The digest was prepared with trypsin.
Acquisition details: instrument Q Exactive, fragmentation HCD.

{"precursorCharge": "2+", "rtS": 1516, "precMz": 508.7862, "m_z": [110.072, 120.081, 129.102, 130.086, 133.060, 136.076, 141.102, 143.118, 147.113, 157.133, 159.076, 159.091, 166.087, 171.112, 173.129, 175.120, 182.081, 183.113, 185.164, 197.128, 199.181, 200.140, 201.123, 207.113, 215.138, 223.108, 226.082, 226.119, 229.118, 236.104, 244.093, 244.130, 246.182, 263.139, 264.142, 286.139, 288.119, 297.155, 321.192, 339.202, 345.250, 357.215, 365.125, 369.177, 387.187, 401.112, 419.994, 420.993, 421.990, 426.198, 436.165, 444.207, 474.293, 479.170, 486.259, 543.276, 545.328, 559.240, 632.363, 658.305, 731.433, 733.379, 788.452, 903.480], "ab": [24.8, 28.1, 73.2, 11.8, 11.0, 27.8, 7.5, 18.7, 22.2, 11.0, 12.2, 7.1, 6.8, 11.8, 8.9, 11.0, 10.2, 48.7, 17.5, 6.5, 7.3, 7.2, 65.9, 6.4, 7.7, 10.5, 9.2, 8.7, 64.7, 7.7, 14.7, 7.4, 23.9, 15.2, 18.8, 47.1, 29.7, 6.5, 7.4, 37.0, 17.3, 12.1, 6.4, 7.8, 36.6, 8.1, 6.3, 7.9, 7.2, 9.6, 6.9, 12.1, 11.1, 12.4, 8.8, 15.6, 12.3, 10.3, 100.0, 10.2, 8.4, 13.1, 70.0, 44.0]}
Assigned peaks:
147.113	y_1+
246.182	y_2+
345.250	y_3+
474.293	y_4+
545.328	y_5+
632.363	y_6+
731.433	y_7+
788.452	y_8+
903.480	y_9+
229.118	b_2+
286.139	b_3+
543.276	b_6+
129.102	y_1-H2O+
130.086	y_1-NH3+
357.215	y_7-H2O++
201.123	a_2+
159.076	int SA
226.119	int GVS-H2O
244.130	int GVS
288.119	int SAE
387.187	int VSAE
Peptide: LDGVSAEVVK (prob. 99%)
Modified residues: none
Molecular formula: C44H77N11O16
Monoisotopic mass: 1015.5550 Da
Cleavages seen: 9 of 9
Measured neutral mass: 1015.558 Da
Residues the ladder does not order: none